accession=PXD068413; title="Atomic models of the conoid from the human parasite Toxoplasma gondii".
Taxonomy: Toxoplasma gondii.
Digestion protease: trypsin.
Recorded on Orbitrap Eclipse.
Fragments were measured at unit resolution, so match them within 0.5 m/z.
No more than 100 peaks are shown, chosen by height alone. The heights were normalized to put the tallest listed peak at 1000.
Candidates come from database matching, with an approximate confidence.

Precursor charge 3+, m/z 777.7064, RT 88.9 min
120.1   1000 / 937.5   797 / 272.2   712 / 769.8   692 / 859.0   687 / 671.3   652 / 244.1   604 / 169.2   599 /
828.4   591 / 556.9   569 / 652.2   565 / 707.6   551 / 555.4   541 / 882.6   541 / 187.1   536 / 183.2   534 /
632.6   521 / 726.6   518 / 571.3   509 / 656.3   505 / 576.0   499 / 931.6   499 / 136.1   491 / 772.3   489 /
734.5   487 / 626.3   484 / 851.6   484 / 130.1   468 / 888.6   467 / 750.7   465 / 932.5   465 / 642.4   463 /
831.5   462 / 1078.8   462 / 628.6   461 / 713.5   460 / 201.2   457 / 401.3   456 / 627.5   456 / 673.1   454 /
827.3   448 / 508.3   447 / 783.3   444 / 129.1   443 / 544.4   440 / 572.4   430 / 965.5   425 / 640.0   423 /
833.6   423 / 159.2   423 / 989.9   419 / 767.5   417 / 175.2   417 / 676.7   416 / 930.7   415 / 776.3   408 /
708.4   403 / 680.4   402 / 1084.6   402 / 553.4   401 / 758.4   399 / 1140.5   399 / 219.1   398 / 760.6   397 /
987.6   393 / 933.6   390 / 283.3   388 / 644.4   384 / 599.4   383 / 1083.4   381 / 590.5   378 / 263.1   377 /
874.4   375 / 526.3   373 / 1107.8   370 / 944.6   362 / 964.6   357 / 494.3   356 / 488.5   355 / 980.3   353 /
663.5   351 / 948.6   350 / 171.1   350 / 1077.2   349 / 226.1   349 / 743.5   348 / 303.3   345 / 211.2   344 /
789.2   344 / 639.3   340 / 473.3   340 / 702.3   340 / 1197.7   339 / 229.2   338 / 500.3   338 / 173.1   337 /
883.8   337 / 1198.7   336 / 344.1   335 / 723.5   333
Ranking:
  HASGLC[Carbamidomethyl]PVDFLFC[Carbamidomethyl]NAAAVEPR, 0.99
Monoisotopic mass: 2330.0936 Da
Error: +1.6 ppm
Cleavages seen: 14 of 20
Source protein: Oxidoreductase, putative (TGME49_304470, A0A125YH44)
Precursor neutral mass: 2330.097 Da
Stretches of unproven order: H1-G4, L5-C6, V8-D9, F10-L11
Interpreted peaks: 175.2: y(1), 272.2: y(2), 401.3: y(3), 500.3: y(4), 571.3: y(5), 642.4: y(6), 713.5: y(7), 827.3: y(8), 987.6: y(9), 989.9: y(17) 2+, 626.3: b(6), 723.5: b(7), 937.5: b(9), 599.4: b(11) 2+, 673.1: b(12) 2+, 120.1: F immonium